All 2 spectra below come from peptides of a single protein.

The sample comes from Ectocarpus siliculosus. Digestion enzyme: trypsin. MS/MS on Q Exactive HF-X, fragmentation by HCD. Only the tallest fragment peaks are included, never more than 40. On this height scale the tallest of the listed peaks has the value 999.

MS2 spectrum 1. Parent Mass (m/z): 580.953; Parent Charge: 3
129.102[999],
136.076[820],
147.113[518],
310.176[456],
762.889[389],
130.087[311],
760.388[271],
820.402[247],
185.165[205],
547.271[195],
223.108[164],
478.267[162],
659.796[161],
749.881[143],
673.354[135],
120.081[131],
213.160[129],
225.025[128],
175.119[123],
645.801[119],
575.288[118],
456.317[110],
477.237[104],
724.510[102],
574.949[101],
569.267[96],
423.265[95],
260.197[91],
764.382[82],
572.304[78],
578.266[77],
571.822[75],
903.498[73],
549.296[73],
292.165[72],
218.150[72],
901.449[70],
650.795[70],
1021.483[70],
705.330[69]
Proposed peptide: TN[+0.9840]KRTESYSSYIYK
Match confidence: 0.99
Annotation:
y1-H2O 129.102
y1-NH3 130.087
immonium Y 136.076
y1 147.113
y2-H2O 292.165
y2 310.176
y3 423.265
y13^3 547.271
b10-H2O^2 569.267
p-H2O^3 574.949
p-H2O^3+i 575.288
b10^2 578.266
b11-H2O^2 650.795
b11^2 659.796
y5 673.354
y6 760.388
y12^2 762.889
y13^2 820.402

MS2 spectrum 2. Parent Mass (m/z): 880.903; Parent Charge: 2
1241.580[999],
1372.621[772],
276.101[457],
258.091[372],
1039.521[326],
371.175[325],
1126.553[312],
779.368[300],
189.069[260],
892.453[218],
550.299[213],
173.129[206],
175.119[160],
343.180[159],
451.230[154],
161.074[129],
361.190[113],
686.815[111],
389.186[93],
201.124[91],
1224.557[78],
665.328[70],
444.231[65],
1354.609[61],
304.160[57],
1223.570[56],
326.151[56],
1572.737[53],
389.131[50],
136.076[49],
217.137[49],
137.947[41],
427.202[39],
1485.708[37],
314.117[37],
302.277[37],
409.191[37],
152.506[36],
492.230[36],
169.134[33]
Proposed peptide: GMSIMN[+0.9840]SFINDVFER
Match confidence: 0.99
Annotation:
a2 161.074
int SI-CO 173.129
y1 175.119
b2 189.069
int SI 201.124
b3-H2O 258.091
b3 276.101
y2 304.160
a4 361.190
b4-H2O 371.175
b4 389.186
y3 451.230
y4 550.299
y5 665.328
y11^2 686.815
y6 779.368
y7 892.453
y8 1039.521
y9 1126.553
y10-H2O 1223.570
y10-NH3 1224.557
y10 1241.580
y11-H2O 1354.609
y11 1372.621
y12 1485.708
y13 1572.737

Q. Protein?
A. Histone H2B (Esi_0037_0094, D7FWI8).

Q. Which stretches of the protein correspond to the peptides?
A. TNKRTESYSSYIYK (22-35), GMSIMNSFINDVFER (50-64).

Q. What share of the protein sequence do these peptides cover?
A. Coverage = 29/116 residues = 25%.